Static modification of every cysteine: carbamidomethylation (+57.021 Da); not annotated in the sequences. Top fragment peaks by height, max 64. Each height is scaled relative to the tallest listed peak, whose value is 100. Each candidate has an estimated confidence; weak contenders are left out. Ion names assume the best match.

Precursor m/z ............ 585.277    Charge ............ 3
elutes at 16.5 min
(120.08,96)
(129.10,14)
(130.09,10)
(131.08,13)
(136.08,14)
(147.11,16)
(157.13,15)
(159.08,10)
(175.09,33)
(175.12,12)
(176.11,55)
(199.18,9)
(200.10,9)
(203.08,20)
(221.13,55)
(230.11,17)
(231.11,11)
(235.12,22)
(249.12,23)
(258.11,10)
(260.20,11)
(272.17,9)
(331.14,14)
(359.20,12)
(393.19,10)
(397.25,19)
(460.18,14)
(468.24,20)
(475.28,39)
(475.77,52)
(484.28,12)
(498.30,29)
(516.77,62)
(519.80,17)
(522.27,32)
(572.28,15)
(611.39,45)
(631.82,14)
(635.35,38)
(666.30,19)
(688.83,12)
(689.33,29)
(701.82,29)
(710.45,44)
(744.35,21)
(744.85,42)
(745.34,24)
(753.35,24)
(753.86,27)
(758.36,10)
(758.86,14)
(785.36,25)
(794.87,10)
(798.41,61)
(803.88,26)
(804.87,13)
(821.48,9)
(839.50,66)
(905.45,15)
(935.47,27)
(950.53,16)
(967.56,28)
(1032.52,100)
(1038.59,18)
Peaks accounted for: 120.08 is immonium F | 136.08 is immonium Y | 175.12 is y1 | 221.13 is a2 | 230.11 is internal-TQ | 231.11 is b2-H2O | 235.12 is internal-PH | 249.12 is b2 | 272.17 is y2 | 359.20 is y3 | 468.24 is y7++ | 516.77 is y8++ | 522.27 is y4 | 572.28 is y9-H2O++ | 631.82 is y10++ | 635.35 is y5 | 689.33 is y11++ | 744.35 is y12-H2O++ | 744.85 is y12-NH3++ | 753.35 is y12++ | 753.86 is y12++ iso1 | 794.87 is y13-H2O++ | 798.41 is y6 | 803.88 is y13++ | 935.47 is y7 | 1032.52 is y8
Suggested sequence: FTQDTQ(+0.98)PHYIYSPR (confidence 0.90); FTQ(+0.98)DTQPHYIYSPR (confidence 0.10)
Chemical formula: C80H112N20O25; Theoretical neutral mass: 1752.8107 Da; Share of listed intensity explained: 50%; Observed mass: 1752.809 Da; Residues the ladder does not order: T5-Q6

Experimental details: The sample was taken from Homo sapiens. Sample details: run type: fraction series; strain: HEK293; material: cells; fraction: 15. Enzyme: trypsin. Ions fragmented via HCD.